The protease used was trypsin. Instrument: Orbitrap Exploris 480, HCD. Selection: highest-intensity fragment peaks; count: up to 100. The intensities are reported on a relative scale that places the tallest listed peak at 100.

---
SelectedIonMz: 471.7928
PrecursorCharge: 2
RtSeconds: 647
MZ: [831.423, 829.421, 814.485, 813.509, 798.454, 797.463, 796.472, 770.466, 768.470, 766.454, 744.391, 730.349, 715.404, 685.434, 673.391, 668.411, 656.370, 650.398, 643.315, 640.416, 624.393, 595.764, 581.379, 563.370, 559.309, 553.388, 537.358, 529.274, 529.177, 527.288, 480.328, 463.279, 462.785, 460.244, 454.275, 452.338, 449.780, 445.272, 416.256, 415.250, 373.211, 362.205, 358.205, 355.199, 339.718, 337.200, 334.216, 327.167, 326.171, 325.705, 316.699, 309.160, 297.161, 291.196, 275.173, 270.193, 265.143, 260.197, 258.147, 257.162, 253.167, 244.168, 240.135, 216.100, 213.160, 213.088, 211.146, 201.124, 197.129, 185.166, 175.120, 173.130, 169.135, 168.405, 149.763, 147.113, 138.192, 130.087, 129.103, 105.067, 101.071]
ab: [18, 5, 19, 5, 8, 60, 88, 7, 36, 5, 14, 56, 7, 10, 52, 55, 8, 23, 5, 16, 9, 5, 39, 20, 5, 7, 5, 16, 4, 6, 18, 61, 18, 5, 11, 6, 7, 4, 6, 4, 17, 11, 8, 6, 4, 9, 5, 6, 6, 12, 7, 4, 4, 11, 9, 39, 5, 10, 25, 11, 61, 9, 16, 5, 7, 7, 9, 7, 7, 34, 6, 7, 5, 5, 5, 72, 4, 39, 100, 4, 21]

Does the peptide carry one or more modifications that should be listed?
No, none to report.

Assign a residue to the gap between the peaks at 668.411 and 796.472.
The gap equals 128.061 and corresponds to glutamine (Q), which has a residue mass of 128.059.

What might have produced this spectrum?
LRPLTSQK
P(correct): 95%

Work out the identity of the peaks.
immonium Q	101.07
y1-H2O	129.10
y1-NH3	130.09
y1	147.11
internal-PL	211.15
internal-SQ	216.10
b2-NH3	253.17
y2-H2O	257.16
y2-NH3	258.15
b2	270.19
y2	275.17
b5++	291.20
b6-H2O++	325.71
y6++	337.20
y3	362.21
y7++	415.25
a4	452.34
precursor-H2O++	462.79
precursor-NH3++	463.28
b4	480.33
internal-PLTSQ	527.29
a5	553.39
y5-NH3	559.31
b5-H2O	563.37
b5	581.38
a6	640.42
b6-H2O	650.40
y6-NH3	656.37
b6	668.41
y6	673.39
b7	796.47
Likely also present: ISNAVSEPK, 2+, precursor 472.76. Ions: b2 201.12, y2 244.17, y3 373.21, y4 460.24, y7 744.39, y8 831.42